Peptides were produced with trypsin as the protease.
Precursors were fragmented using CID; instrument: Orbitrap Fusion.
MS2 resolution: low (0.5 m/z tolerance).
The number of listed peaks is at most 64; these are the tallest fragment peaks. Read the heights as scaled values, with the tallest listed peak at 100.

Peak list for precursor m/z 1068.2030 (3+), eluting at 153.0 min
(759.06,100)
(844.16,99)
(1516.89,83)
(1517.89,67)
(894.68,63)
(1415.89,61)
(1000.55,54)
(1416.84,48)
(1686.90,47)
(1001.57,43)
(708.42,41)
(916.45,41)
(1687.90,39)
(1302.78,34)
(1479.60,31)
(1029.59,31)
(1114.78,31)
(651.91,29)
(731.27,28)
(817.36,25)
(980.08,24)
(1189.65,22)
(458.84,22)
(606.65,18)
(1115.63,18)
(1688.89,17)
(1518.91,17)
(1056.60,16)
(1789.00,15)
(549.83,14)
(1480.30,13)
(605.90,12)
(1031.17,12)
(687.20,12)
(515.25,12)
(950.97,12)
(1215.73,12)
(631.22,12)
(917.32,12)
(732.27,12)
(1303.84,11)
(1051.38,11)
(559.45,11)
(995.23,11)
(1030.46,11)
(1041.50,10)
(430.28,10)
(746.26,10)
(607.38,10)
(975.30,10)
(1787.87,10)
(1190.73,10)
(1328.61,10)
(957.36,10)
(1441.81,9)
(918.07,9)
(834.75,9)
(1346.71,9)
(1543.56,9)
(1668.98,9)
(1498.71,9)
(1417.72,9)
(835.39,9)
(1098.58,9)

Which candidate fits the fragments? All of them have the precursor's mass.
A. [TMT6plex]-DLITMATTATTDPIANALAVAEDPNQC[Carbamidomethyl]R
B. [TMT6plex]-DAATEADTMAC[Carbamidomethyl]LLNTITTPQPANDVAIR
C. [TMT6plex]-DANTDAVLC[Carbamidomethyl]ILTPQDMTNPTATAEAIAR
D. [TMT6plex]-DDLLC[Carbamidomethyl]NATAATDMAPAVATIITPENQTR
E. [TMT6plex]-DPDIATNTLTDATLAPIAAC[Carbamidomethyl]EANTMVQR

(C)

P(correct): 0.99
Matched peaks: y(4) 430.28, y(5) 559.45, b(4) 631.22, b(11)++ 708.42, y(7) or y(14)++ 731.27, b(5) 746.26, b(12)++ 759.06, b(6) 817.36, y(16)++ 844.16, y(17)++ 894.68, b(7) 916.45, b(7) 13C 917.32, y(18)++ 950.97, y(10) 1000.55, y(10) 13C 1001.57, b(8) 1029.59, b(8) 13C 1030.46, y(11) 1114.78, y(11) 13C 1115.63, b(9) 1189.65, b(9) 13C 1190.73, y(12) 1215.73, b(10) 1302.78, b(10) 13C 1303.84, y(13) 1346.71, b(11) 1415.89, b(11) 13C 1416.84, b(26)++ 1479.60, b(12)-H2O 1498.71, b(12) 1516.89, b(12) 13C 1517.89, y(16) 1686.90, y(16) 13C 1687.90, y(17) 1787.87